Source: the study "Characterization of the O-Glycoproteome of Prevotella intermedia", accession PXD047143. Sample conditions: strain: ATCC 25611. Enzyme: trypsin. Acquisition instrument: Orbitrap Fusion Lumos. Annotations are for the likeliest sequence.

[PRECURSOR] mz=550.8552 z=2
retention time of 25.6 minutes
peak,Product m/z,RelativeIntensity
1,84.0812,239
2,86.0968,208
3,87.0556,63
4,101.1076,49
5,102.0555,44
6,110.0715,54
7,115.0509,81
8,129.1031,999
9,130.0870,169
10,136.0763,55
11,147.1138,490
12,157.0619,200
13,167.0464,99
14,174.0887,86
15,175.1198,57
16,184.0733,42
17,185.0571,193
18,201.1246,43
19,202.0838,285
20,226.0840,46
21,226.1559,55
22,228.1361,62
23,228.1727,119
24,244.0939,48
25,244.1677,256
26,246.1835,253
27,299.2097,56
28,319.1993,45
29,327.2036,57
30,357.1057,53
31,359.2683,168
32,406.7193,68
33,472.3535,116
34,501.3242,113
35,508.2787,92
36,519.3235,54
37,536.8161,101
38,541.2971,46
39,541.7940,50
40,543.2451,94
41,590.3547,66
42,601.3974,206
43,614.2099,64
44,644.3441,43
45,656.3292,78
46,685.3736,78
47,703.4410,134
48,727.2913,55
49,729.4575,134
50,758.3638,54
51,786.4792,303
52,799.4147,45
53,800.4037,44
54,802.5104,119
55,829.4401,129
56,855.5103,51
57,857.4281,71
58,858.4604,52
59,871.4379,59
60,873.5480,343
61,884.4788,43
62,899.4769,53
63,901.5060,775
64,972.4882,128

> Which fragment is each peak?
{"y1 +K": 147.11, "y3 +AT": 319.20, "y6 +ASI": 590.35, "y7 +I": 703.44, "y8 +V": 802.51, "y9 +A": 873.55, "y10^2+ +K": 501.32, "b2 +VK": 228.17, "b3 +A": 299.21, "y1-18": 129.10, "y1-17": 130.09, "K-17 immonium": 84.08, "L/I immonium": 86.10, "K immonium": 101.11}

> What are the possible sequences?
VKAVIASIATK
How sure: secure
Competing matches: none

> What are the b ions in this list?
b2 and b3.